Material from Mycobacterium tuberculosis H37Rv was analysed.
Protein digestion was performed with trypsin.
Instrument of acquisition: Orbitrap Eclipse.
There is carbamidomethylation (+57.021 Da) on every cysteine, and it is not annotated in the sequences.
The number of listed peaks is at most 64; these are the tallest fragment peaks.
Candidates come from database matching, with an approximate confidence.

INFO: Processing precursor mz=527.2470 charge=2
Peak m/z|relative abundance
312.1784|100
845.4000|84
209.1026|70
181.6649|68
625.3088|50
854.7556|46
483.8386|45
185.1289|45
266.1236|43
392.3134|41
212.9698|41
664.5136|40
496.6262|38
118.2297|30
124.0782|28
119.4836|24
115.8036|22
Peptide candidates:
  AHGYPTDHR	99%
Mods: none
Calculated mass: 1052.4788 Da
Cleavages seen: 4 of 8
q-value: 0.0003
Protein: Low molecular weight protein-tyrosine phosphatase A (ptpA, P9WIA1)
Stretches of unproven order: A1-H2, P5-D7, H8-R9
Ions assigned:
312.1784 → y2
845.4000 → y7
209.1026 → b2
625.3088 → y5
266.1236 → b3